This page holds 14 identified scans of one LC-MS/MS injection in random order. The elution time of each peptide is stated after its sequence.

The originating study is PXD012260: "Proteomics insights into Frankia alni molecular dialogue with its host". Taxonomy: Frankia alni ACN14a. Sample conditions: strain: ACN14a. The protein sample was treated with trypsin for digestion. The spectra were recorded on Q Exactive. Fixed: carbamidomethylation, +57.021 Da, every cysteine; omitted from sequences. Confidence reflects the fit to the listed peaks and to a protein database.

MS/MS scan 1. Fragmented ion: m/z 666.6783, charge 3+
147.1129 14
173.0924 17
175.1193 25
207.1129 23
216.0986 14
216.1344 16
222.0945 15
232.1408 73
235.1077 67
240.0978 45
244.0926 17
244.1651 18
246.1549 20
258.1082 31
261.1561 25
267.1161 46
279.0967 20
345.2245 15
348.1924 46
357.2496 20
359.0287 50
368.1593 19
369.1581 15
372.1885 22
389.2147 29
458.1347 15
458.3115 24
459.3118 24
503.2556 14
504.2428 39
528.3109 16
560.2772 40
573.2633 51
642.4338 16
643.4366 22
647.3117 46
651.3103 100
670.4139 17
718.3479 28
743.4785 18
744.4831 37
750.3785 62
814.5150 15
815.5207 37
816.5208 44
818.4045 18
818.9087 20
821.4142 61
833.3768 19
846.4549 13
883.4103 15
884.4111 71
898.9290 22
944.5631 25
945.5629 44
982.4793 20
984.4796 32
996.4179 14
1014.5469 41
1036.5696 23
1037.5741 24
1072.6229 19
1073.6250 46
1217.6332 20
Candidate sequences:
- SKIIEVTNEYAVFDQGGK, probability 0.99
Identified fragments:
y6: 651.3103
y7: 750.3785
y8: 821.4142
b9: 1014.5469
y5: 504.2428
y9: 984.4796
y4: 389.2147
y3: 261.1561
y4-NH3: 372.1885
b6: 670.4139
b2: 216.1344
y1: 147.1129
Recorded at 44.6 min

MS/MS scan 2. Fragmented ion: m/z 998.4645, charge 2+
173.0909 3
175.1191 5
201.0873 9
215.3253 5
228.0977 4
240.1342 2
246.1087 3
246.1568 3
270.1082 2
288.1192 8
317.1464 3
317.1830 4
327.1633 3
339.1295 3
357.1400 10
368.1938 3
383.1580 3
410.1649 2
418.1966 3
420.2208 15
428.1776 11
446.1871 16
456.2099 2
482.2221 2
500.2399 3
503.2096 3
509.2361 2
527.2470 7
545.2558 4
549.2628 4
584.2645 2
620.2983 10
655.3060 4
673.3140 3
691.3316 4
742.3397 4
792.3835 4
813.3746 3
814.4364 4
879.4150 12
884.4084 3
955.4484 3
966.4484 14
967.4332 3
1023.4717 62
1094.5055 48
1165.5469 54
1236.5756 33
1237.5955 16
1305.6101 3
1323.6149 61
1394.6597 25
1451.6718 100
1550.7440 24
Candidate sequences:
- AESSAVGASAAAGSSTAAESSAR, probability 0.99
Identified fragments:
y17: 1451.6718
y11: 1023.4717
y15: 1323.6149
y13: 1165.5469
y12: 1094.5055
y14: 1236.5756
y16: 1394.6597
y18: 1550.7440
b5: 446.1871
y4: 420.2208
y10: 966.4484
y9: 879.4150
b5-H2O: 428.1776
b4-H2O: 357.1400
y6: 620.2983
b2: 201.0873
b3: 288.1192
b6-H2O: 527.2470
y1: 175.1191
y7: 691.3316
b8-H2O: 655.3060
y5: 549.2628
b6: 545.2558
int. SSA-H2O: 228.0977
b9-H2O: 742.3397
y8: 792.3835
b11-H2O: 884.4084
b10-H2O: 813.3746
int. SSA: 246.1087
b8: 673.3140
y2: 246.1568
b12-H2O: 955.4484
a5: 418.1966
a2: 173.0909
b3-H2O: 270.1082
b7-H2O: 584.2645
Recorded at 21.7 min

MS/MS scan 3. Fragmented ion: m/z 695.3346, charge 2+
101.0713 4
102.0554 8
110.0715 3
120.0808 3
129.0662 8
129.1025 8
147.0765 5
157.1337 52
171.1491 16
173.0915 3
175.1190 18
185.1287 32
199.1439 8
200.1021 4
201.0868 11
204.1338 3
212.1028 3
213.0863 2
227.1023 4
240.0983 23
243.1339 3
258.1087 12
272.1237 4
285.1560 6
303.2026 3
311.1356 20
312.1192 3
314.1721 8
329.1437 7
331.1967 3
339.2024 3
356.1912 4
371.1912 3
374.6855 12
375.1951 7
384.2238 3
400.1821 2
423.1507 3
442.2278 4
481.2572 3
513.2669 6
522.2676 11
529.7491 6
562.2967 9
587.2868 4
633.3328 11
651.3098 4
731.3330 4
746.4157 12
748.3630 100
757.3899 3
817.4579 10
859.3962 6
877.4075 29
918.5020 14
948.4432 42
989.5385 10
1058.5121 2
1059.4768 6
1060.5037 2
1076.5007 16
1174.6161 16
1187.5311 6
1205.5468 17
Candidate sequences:
- AIEQAEPEFAER, probability 0.99
Identified fragments:
y6: 748.3630
a2: 157.1337
y8: 948.4432
b2: 185.1287
y7: 877.4075
int. EQ-H2O: 240.0983
int. EQA-H2O: 311.1356
y1: 175.1190
y10: 1205.5468
y9: 1076.5007
int. EQ: 258.1087
y6²⁺: 374.6855
y4: 522.2676
int. AE: 201.0868
b3: 314.1721
imm. E: 102.0554
y3: 375.1951
int. EQA: 329.1437
y9-H2O²⁺: 529.7491
y9-NH3: 1059.4768
y7-H2O: 859.3962
y10-H2O: 1187.5311
b5: 513.2669
int. EP: 227.1023
y6-NH3: 731.3330
imm. Q: 101.0713
b4: 442.2278
y5: 651.3098
int. QA: 200.1021
int. AE-CO: 173.0915
imm. F: 120.0808
int. IE: 243.1339
int. IEQ: 371.1912
Recorded at 32.8 min

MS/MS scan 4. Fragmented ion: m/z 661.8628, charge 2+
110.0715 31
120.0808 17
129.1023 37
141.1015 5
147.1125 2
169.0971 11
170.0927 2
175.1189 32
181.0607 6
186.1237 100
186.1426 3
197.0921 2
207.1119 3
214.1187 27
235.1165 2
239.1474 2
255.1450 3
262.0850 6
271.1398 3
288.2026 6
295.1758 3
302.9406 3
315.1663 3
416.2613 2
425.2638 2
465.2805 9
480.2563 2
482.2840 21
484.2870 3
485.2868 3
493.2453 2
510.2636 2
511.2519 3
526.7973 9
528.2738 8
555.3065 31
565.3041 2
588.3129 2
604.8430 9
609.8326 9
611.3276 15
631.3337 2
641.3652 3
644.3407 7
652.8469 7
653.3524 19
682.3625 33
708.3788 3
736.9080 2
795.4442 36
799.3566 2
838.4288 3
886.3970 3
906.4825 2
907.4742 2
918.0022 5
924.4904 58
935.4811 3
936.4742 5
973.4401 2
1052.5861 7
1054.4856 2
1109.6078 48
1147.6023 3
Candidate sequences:
- NVGKELAEGHIR, probability 0.99
Identified fragments:
a2: 186.1237
y8: 924.4904
y10: 1109.6078
y7: 795.4442
y6: 682.3625
y1: 175.1189
imm. H: 110.0715
y10²⁺: 555.3065
b2: 214.1187
y4: 482.2840
p-NH3²⁺: 653.3524
y5: 611.3276
y11²⁺: 604.8430
y9²⁺: 526.7973
b5: 528.2738
y9: 1052.5861
y2: 288.2026
b5-NH3: 511.2519
b3: 271.1398
b6: 641.3652
int. GKE: 315.1663
y8-NH3: 907.4742
b5-H2O: 510.2636
y8-H2O: 906.4825
y3: 425.2638
b2-NH3: 197.0921
Recorded at 19.4 min

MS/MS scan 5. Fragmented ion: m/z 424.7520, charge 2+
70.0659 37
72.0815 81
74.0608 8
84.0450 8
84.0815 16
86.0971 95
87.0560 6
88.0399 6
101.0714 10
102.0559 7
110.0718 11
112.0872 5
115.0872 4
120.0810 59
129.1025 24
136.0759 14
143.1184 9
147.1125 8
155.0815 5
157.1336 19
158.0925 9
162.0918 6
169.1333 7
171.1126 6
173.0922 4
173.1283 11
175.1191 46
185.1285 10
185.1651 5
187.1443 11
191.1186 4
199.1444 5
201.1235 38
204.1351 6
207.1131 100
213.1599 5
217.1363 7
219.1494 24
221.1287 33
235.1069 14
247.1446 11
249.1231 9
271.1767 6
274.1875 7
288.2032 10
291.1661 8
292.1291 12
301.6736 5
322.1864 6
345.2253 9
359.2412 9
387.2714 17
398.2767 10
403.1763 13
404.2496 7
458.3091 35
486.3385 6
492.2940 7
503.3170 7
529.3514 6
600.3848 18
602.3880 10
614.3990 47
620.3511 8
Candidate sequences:
- SFGVVAIR, probability 0.99
Identified fragments:
a2: 207.1131
imm. L/I: 86.0971
imm. V: 72.0815
imm. F: 120.0810
y6: 614.3990
y1: 175.1191
y4: 458.3091
int. AI-CO: 157.1336
b2: 235.1069
b3: 292.1291
y2: 288.2032
int. AI: 185.1285
y1-NH3: 158.0925
y3: 359.2412
int. VA-CO: 143.1184
int. VA: 171.1126
y2-NH3: 271.1767
int. VV: 199.1444
imm. R-NH3: 112.0872
Probably co-isolated: VFVVLSGK [z=2] - y1 147.1125, y2 204.1351, b2 247.1446, y3 291.1661, y4 404.2496, y5 503.3170, y6 602.3880
Recorded at 40.6 min

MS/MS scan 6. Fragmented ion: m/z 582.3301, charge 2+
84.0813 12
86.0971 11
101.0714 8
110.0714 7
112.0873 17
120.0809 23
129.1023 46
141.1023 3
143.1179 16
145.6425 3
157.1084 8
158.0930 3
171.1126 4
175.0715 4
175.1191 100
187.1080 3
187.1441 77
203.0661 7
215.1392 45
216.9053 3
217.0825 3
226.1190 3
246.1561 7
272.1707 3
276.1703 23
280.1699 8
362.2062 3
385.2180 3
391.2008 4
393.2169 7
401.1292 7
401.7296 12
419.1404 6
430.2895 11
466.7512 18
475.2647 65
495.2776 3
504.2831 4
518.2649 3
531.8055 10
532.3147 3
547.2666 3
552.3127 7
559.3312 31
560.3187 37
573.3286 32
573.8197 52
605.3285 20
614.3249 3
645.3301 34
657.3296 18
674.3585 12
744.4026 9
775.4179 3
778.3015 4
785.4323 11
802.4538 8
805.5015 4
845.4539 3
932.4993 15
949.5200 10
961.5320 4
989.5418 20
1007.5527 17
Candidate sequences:
- TLFKDEVRR, probability 0.99
Identified fragments:
y1: 175.1191
a2: 187.1441
y7²⁺: 475.2647
p-NH3²⁺: 573.8197
b2: 215.1392
p-H2O²⁺: 573.3286
y4: 559.3312
imm. F: 120.0809
int. FK: 276.1703
b8: 989.5418
b5: 605.3285
y5-NH3: 657.3296
y7-NH3²⁺: 466.7512
imm. R-NH3: 112.0873
y7-NH3: 932.4993
imm. K-NH3: 84.0813
y6²⁺: 401.7296
y5: 674.3585
y6-NH3: 785.4323
y3: 430.2895
imm. L/I: 86.0971
y8²⁺: 531.8055
y7: 949.5200
y6: 802.4538
y1-H2O: 157.1084
y4²⁺: 280.1699
y6-NH3²⁺: 393.2169
int. LFKD: 504.2831
int. FKD: 391.2008
y1-NH3: 158.0930
b3: 362.2062
int. EVR: 385.2180
b8²⁺: 495.2776
Probably co-isolated: SDDTVGENVAR [z=2] - b2 203.0661, y2 246.1561, b4 419.1404, y6 645.3301, y7 744.4026, y8 845.4539
Recorded at 18.6 min

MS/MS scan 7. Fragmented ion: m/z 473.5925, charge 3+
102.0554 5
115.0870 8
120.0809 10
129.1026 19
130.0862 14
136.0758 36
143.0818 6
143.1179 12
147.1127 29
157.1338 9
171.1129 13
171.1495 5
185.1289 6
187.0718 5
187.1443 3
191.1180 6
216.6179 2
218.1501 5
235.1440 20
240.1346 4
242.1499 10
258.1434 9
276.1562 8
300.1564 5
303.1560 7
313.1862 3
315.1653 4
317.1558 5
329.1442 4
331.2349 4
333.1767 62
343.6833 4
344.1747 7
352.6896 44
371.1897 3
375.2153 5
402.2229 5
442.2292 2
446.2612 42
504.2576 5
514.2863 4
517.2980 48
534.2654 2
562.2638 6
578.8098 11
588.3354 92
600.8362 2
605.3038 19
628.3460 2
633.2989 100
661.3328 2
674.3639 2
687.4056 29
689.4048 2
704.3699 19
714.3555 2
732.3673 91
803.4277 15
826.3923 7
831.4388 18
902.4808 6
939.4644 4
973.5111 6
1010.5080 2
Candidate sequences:
- AFREEVVAAIGEK, probability 0.99
Identified fragments:
b5: 633.2989
y6: 588.3354
b6: 732.3673
y3: 333.1767
y5: 517.2980
y4: 446.2612
y7: 687.4056
y1: 147.1127
y1-H2O: 129.1026
a6: 704.3699
a5: 605.3038
b7: 831.4388
y1-NH3: 130.0862
int. VA: 171.1129
int. VA-CO: 143.1179
imm. F: 120.0809
int. VAA: 242.1499
y2-H2O: 258.1434
int. AI-CO: 157.1338
y2: 276.1562
int. AA-CO: 115.0870
int. FREE: 562.2638
int. AI: 185.1289
b8: 902.4808
int. AA: 143.0818
b9: 973.5111
a2: 191.1180
b4: 504.2576
int. IGE: 300.1564
int. GE: 187.0718
b5²⁺: 317.1558
b3: 375.2153
imm. E: 102.0554
y3-H2O: 315.1653
int. AIGE: 371.1897
int. AAIG: 313.1862
b6-H2O: 714.3555
y11²⁺: 600.8362
y12²⁺: 674.3639
Recorded at 37.5 min

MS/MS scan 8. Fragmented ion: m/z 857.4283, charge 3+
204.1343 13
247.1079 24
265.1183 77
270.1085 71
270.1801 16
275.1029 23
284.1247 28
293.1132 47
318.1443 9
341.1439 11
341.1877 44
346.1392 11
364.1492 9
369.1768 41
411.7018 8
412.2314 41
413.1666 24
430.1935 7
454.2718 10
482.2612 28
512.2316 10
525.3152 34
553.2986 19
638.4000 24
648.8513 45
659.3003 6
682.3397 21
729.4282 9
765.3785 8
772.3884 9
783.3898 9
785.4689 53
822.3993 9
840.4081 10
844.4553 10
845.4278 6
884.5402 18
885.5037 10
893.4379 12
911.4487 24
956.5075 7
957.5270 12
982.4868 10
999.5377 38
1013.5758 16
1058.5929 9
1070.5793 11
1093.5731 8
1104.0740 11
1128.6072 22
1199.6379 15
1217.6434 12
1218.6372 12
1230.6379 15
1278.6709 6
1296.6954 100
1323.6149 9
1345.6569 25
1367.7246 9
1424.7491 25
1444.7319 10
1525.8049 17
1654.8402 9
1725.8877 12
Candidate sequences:
- EYAPGDVLAETGAPADEVFLIAHGK, probability 0.99
Identified fragments:
y12: 1296.6954
a2: 265.1183
int. PGD: 270.1085
y7: 785.4689
b2: 293.1132
y12²⁺: 648.8513
y3: 341.1877
y4: 412.2314
int. PGDV: 369.1768
y5: 525.3152
int. PAD: 284.1247
int. PGDVL: 482.2612
y14: 1424.7491
y6: 638.4000
int. PADE: 413.1666
b2-H2O: 275.1029
y10: 1128.6072
int. PGDVLA: 553.2986
y8: 884.5402
y15: 1525.8049
y9: 1013.5758
y11: 1199.6379
y2: 204.1343
y17: 1725.8877
b3-H2O: 346.1392
int. APGD: 341.1439
y22²⁺: 1104.0740
int. PADEV: 512.2316
y13: 1367.7246
b3: 364.1492
y16: 1654.8402
int. PADEVF: 659.3003
y12-H2O: 1278.6709
Probably co-isolated: IGVVDGDTLDVQDVLR [z=2] - b3 270.1801, y6 729.4282, y7 844.4553, y11 1230.6379, y12 1345.6569, y13 1444.7319
Recorded at 56.1 min

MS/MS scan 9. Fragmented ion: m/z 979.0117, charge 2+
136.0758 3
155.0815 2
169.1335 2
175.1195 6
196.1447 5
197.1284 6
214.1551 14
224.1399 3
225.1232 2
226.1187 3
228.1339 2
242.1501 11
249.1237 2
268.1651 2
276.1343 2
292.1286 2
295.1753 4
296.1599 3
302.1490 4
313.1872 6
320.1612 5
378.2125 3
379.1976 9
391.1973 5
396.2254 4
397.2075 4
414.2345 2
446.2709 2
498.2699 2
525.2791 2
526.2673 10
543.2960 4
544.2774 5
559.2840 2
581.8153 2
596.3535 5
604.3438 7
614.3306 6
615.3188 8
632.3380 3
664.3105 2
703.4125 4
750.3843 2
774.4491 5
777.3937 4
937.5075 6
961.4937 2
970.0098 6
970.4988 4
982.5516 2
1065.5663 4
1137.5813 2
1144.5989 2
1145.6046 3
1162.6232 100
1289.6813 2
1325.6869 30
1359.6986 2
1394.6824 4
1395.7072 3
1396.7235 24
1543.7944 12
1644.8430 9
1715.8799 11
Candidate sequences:
- QIATFAYPQYAVSAGTLR, probability 0.99
Identified fragments:
y11: 1162.6232
y12: 1325.6869
y13: 1396.7235
a2: 214.1551
y14: 1543.7944
b2: 242.1501
y16: 1715.8799
y15: 1644.8430
b6-NH3: 615.3188
y6: 604.3438
y1: 175.1195
y9: 937.5075
b6-H2O: 614.3306
p-H2O²⁺: 970.0098
b3: 313.1872
int. ATF: 320.1612
y8: 774.4491
b5-NH3: 544.2774
int. ATFA: 391.1973
b4-H2O: 396.2254
b4-NH3: 397.2075
b3-H2O: 295.1753
p-NH3²⁺: 970.4988
b5-H2O: 543.2960
int. ATF-H2O: 302.1490
b7-H2O: 777.3937
y10: 1065.5663
y7: 703.4125
b2-H2O: 224.1399
int. PQ: 226.1187
imm. Y: 136.0758
y11-NH3: 1145.6046
b6: 632.3380
b3-NH3: 296.1599
y11²⁺: 581.8153
int. TF: 249.1237
int. PQYAV: 559.2840
y4: 446.2709
b4: 414.2345
int. QY: 292.1286
b2-NH3: 225.1232
Recorded at 53.4 min

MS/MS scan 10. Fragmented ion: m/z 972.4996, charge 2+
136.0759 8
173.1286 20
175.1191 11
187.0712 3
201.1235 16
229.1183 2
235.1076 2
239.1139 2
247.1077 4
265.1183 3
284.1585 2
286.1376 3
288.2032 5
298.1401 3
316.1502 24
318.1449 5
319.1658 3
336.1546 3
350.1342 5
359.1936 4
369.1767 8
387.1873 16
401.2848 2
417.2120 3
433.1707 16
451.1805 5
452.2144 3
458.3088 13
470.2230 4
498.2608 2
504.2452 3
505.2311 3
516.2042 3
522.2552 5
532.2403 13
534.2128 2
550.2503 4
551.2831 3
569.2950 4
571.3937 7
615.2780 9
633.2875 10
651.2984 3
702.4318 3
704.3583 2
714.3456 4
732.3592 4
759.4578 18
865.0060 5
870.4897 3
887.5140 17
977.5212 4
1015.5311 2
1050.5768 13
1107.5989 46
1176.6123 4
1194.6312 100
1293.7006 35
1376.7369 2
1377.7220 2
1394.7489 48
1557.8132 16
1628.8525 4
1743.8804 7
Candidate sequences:
- TVDAYTVSGYQGMLGLIR, probability 0.99
Identified fragments:
y11: 1194.6312
y13: 1394.7489
y10: 1107.5989
y12: 1293.7006
b3: 316.1502
a2: 173.1286
y7: 759.4578
y8: 887.5140
b2: 201.1235
y14: 1557.8132
b4: 387.1873
y9: 1050.5768
b5-H2O: 532.2403
y4: 458.3088
y1: 175.1191
b6-H2O: 633.2875
b4-H2O: 369.1767
imm. Y: 136.0759
y5: 571.3937
y16: 1743.8804
int. DAY: 350.1342
y2: 288.2032
int. DAYT: 451.1805
a5: 522.2552
int. AYT-H2O: 318.1449
b5: 550.2503
y11-H2O: 1176.6123
b7-H2O: 732.3592
int. YT-H2O: 247.1077
a4: 359.1936
y15: 1628.8525
int. VDA: 286.1376
b6: 651.2984
b3-H2O: 298.1401
int. YT: 265.1183
int. AYT: 336.1546
int. DA: 187.0712
y8-NH3: 870.4897
y6: 702.4318
y3: 401.2848
int. AY: 235.1076
y13-H2O: 1376.7369
y13-NH3: 1377.7220
Recorded at 57.2 min

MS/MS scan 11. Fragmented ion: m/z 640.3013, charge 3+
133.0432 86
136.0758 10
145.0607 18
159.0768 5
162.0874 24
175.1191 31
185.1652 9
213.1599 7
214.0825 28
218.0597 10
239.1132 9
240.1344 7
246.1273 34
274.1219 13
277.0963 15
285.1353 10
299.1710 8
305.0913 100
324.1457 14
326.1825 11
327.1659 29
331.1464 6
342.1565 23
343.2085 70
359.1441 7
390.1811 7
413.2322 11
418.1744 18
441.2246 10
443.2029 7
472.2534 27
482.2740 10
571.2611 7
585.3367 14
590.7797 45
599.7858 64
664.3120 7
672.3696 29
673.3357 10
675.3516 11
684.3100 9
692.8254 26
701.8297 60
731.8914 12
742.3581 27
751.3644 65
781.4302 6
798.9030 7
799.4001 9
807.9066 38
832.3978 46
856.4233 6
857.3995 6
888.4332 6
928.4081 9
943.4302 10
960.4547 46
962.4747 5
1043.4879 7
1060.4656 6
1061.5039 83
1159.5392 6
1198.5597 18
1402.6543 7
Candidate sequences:
- SGCLVGFHTQCSIEPAR, probability 0.99
Identified fragments:
b3: 305.0913
imm. C(cam): 133.0432
y9: 1061.5039
y3: 343.2085
y13²⁺: 751.3644
y10²⁺: 599.7858
y12²⁺: 701.8297
y7: 832.3978
y8: 960.4547
y10-H2O²⁺: 590.7797
y14²⁺: 807.9066
int. CL-CO: 246.1273
y1: 175.1191
y6: 672.3696
y13-H2O²⁺: 742.3581
y4: 472.2534
y12-H2O²⁺: 692.8254
int. GFH: 342.1565
y10: 1198.5597
b4: 418.1744
b2: 145.0607
a3: 277.0963
y5: 585.3367
int. CL: 274.1219
y3-NH3: 326.1825
int. FH: 285.1353
int. VGFH: 441.2246
int. GC: 218.0597
y8-NH3: 943.4302
y14-NH3²⁺: 799.4001
int. LV-CO: 185.1652
int. HT: 239.1132
a4: 390.1811
y14-H2O²⁺: 798.9030
int. GFHT: 443.2029
y11-H2O²⁺: 664.3120
y12: 1402.6543
y9-H2O: 1043.4879
int. LV: 213.1599
Recorded at 35.3 min

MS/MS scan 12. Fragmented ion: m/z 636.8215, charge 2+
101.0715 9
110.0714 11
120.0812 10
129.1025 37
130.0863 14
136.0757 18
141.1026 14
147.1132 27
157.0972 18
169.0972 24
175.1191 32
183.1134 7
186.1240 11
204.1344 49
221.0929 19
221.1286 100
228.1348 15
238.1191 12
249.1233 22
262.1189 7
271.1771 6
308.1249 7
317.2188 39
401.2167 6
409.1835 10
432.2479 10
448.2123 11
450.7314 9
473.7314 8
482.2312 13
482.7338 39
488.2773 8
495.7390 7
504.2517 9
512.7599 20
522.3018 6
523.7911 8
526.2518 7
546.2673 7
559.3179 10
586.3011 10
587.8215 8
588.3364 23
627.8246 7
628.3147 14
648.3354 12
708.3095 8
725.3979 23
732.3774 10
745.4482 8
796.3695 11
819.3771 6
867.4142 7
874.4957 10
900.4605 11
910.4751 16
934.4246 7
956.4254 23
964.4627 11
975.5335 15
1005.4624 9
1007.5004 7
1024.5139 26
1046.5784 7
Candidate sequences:
- TFNGQHGVDLGK, probability 0.99
Identified fragments:
a2: 221.1286
y2: 204.1344
y3: 317.2188
y1-H2O: 129.1025
y1: 147.1132
y10: 1024.5139
y6: 588.3364
b9: 956.4254
y7: 725.3979
b2: 249.1233
y10²⁺: 512.7599
int. GV: 157.0972
y9: 910.4751
p-NH3²⁺: 628.3147
y1-NH3: 130.0863
y2-H2O: 186.1240
imm. H: 110.0714
int. HGVD: 409.1835
y11²⁺: 586.3011
imm. F: 120.0812
y4: 432.2479
imm. Q: 101.0715
y10-NH3²⁺: 504.2517
b10-H2O²⁺: 526.2518
p-H2O²⁺: 627.8246
int. FN: 262.1189
y10-NH3: 1007.5004
Recorded at 21.9 min

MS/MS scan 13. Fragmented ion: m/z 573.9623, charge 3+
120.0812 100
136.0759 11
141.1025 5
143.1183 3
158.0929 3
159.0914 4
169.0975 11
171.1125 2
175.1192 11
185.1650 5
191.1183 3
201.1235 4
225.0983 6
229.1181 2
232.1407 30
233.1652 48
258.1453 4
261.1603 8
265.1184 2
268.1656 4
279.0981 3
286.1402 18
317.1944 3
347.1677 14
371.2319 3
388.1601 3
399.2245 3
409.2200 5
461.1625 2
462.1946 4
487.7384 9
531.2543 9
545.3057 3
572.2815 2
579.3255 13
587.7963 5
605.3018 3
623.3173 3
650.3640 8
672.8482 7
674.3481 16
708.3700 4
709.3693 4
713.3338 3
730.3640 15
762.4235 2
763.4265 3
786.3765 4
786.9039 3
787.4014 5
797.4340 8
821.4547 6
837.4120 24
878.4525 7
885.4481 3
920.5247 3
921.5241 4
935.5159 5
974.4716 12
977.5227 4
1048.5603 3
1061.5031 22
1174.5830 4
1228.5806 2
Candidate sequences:
- FLDGLISHYVLDDGR, probability 0.99
Identified fragments:
imm. F: 120.0812
a2: 233.1652
y2: 232.1407
y7: 837.4120
y9: 1061.5031
int. LDG: 286.1402
y6: 674.3481
y13²⁺: 730.3640
y3: 347.1677
y8: 974.4716
imm. Y: 136.0759
y1: 175.1192
y9²⁺: 531.2543
y8²⁺: 487.7384
b2: 261.1603
y12²⁺: 672.8482
int. SH: 225.0983
y10²⁺: 587.7963
y14²⁺ iso1: 787.4014
y4: 462.1946
int. IS: 201.1235
y10: 1174.5830
int. SHY: 388.1601
int. LDGL: 399.2245
y14²⁺: 786.9039
int. GL-CO: 143.1183
y1-NH3: 158.0929
int. GLIS: 371.2319
int. LD: 229.1181
int. GL: 171.1125
Recorded at 56.5 min

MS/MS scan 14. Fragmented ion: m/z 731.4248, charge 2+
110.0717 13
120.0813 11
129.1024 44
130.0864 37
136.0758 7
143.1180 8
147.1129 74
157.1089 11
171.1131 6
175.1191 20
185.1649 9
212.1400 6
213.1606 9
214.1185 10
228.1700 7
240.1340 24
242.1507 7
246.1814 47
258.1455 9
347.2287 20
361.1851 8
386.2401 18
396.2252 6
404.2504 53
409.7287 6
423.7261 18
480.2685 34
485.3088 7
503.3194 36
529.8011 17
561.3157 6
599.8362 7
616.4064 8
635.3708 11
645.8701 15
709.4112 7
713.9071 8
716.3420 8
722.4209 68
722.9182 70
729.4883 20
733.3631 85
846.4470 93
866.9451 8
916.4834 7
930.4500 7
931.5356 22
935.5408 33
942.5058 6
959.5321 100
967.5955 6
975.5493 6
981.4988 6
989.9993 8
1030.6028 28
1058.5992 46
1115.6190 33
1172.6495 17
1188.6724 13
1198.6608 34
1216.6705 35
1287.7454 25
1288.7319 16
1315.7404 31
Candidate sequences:
- RYAGIGDIIVGTVK, probability 0.99
Identified fragments:
b9: 959.5321
b8: 846.4470
b7: 733.3631
y1: 147.1129
p-NH3²⁺: 722.9182
p-H2O²⁺: 722.4209
y4: 404.2504
y2: 246.1814
b10: 1058.5992
y1-H2O: 129.1024
y1-NH3: 130.0864
y5: 503.3194
b12: 1216.6705
b12-H2O: 1198.6608
b9²⁺: 480.2685
b11: 1115.6190
b13: 1315.7404
a10: 1030.6028
a13: 1287.7454
int. VGT-H2O: 240.1340
a9: 931.5356
y3: 347.2287
y7: 729.4883
b8²⁺: 423.7261
y4-H2O: 386.2401
b10²⁺: 529.8011
a12: 1188.6724
int. IV: 213.1606
int. IV-CO: 185.1649
int. VGT: 258.1455
y6: 616.4064
int. GI-CO: 143.1180
b7-NH3: 716.3420
b12-H2O²⁺: 599.8362
imm. Y: 136.0758
int. AGI: 242.1507
y2-H2O: 228.1700
y5-H2O: 485.3088
int. GI: 171.1131
b5: 561.3157
b9-NH3: 942.5058
Recorded at 47.2 min